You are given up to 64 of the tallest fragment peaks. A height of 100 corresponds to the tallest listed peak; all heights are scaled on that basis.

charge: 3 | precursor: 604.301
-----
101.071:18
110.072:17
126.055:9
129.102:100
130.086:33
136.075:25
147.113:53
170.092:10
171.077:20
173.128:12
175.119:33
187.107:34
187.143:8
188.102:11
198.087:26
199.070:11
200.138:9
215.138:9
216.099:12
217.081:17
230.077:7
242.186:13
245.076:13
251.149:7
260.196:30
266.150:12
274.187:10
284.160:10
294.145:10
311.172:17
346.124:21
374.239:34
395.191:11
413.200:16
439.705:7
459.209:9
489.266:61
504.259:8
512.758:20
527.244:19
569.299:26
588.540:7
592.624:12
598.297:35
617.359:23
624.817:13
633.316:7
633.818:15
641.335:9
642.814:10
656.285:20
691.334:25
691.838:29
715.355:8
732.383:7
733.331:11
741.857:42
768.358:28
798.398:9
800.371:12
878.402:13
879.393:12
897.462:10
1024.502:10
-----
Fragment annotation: 147.113 -> y1 | 260.196 -> y2 | 374.239 -> y3 | 489.266 -> y4 | 617.359 -> y5 | 768.358 -> y6 | 1024.502 -> y8 | 512.758 -> y8^2 | 569.299 -> y9^2 | 633.818 -> y10^2 | 691.334 -> y11^2 | 741.857 -> y12^2 | 798.398 -> y13^2 | 216.099 -> b2 | 129.102 -> y1-H2O | 130.086 -> y1-NH3 | 242.186 -> y2-H2O | 878.402 -> y7-H2O | 879.393 -> y7-NH3 | 439.705 -> y7-H2O^2 | 624.817 -> y10-H2O^2 | 198.087 -> b2-H2O | 199.070 -> b2-NH3 | 311.172 -> b3-H2O | 413.200 -> b4-NH3 | 527.244 -> b5-H2O | 656.285 -> b6-H2O | 897.462 -> b8-H2O | 101.071 -> a1 | 188.102 -> a2 | 598.297 -> parent-H2O^3 | 187.143 -> int(IT-CO) | 215.138 -> int(IT) | 217.081 -> int(TD) | 230.077 -> int(DN) | 245.076 -> int(DE) | 346.124 -> int(TDE) | 459.209 -> int(ITDE) | 691.838 -> y11^2 M+1
Assignment: QSITDELKQC[Trioxidation]KDNLK, 90%
Modifications: trioxidation on C10
Molecular formula: C73H127N21O30S
Calculated mass: 1809.8778 Da
Explained intensity: 73%
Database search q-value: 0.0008
Taxon: Mus musculus
Observed mass: 1809.881 Da

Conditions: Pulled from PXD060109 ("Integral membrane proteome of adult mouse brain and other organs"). Organism: Mus musculus. The sample: genotype: wild type; material: bladder; extract: integral membrane fraction (carbonate-extracted); time: adult. Proteolysis was carried out with trypsin.